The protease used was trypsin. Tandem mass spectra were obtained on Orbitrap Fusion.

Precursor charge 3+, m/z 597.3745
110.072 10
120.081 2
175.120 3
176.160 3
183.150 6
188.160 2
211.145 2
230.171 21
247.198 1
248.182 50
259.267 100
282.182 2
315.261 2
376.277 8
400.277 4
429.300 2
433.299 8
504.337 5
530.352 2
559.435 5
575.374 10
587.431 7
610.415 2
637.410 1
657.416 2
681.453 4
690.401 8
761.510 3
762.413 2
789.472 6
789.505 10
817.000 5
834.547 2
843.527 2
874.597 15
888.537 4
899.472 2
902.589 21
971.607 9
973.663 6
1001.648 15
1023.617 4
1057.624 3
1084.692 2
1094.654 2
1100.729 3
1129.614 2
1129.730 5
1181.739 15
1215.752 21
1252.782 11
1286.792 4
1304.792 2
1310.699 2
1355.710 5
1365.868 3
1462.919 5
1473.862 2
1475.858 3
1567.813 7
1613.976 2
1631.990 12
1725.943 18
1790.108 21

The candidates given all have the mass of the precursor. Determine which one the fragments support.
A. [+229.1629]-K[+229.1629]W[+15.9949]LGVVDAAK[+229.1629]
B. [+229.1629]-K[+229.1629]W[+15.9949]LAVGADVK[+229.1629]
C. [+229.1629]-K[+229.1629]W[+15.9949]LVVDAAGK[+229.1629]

C, that is, [+229.1629]-K[+229.1629]W[+15.9949]LVVDAAGK[+229.1629].

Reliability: fairly high, 90%
Peak labels:
y(1) 376.277
y(2) 433.299
y(3) 504.337
y(4) 575.374
y(5) 690.401
y(6) 789.472
y(7) 888.537
b(1) 587.431
b(2) 789.505
b(3) 902.589
b(5) 1100.729
b(6) 1215.752
b(7) 1286.792
a(1) 559.435
a(2) 761.510
a(3) 874.597
intact tag 230.171